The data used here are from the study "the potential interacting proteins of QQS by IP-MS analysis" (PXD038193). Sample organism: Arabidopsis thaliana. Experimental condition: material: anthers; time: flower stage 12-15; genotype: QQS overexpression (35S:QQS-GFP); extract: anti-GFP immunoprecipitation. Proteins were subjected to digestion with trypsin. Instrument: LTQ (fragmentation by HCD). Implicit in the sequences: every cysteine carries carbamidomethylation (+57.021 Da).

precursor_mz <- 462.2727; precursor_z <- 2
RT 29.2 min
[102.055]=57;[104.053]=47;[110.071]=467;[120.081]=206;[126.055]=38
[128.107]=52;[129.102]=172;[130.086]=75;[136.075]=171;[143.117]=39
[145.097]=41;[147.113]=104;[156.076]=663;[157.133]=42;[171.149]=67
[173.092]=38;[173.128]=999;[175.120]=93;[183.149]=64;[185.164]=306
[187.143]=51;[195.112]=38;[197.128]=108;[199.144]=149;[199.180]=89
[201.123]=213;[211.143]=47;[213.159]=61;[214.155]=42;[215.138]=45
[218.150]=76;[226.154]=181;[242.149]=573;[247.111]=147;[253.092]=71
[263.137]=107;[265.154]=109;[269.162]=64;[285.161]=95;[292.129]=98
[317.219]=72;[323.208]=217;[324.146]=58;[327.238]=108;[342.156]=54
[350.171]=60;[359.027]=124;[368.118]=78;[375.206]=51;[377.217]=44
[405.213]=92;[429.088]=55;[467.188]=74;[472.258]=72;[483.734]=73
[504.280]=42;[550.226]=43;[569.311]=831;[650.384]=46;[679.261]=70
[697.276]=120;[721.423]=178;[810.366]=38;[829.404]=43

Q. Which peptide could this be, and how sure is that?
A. AGLIPPKPM, 0.99

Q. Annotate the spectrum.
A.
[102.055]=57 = unassigned;[104.053]=47 = Imm-M;[110.071]=467 = unassigned;[120.081]=206 = unassigned;[126.055]=38 = unassigned
[128.107]=52 = unassigned;[129.102]=172 = unassigned;[130.086]=75 = unassigned;[136.075]=171 = unassigned;[143.117]=39 = unassigned
[145.097]=41 = unassigned;[147.113]=104 = unassigned;[156.076]=663 = unassigned;[157.133]=42 = unassigned;[171.149]=67 = unassigned
[173.092]=38 = unassigned;[173.128]=999 = unassigned;[175.120]=93 = unassigned;[183.149]=64 = unassigned;[185.164]=306 = unassigned
[187.143]=51 = unassigned;[195.112]=38 = unassigned;[197.128]=108 = unassigned;[199.144]=149 = unassigned;[199.180]=89 = unassigned
[201.123]=213 = unassigned;[211.143]=47 = unassigned;[213.159]=61 = unassigned;[214.155]=42 = a3;[215.138]=45 = unassigned
[218.150]=76 = unassigned;[226.154]=181 = unassigned;[242.149]=573 = b3;[247.111]=147 = y2;[253.092]=71 = unassigned
[263.137]=107 = unassigned;[265.154]=109 = unassigned;[269.162]=64 = unassigned;[285.161]=95 = y5^2;[292.129]=98 = unassigned
[317.219]=72 = unassigned;[323.208]=217 = PPK internal;[324.146]=58 = unassigned;[327.238]=108 = unassigned;[342.156]=54 = unassigned
[350.171]=60 = unassigned;[359.027]=124 = unassigned;[368.118]=78 = unassigned;[375.206]=51 = y3;[377.217]=44 = unassigned
[405.213]=92 = unassigned;[429.088]=55 = unassigned;[467.188]=74 = unassigned;[472.258]=72 = y4;[483.734]=73 = unassigned
[504.280]=42 = unassigned;[550.226]=43 = unassigned;[569.311]=831 = y5;[650.384]=46 = unassigned;[679.261]=70 = unassigned
[697.276]=120 = unassigned;[721.423]=178 = unassigned;[810.366]=38 = unassigned;[829.404]=43 = unassigned

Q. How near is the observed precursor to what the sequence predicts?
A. That is an error of -0.2 ppm, since the calculated m/z is 462.2728.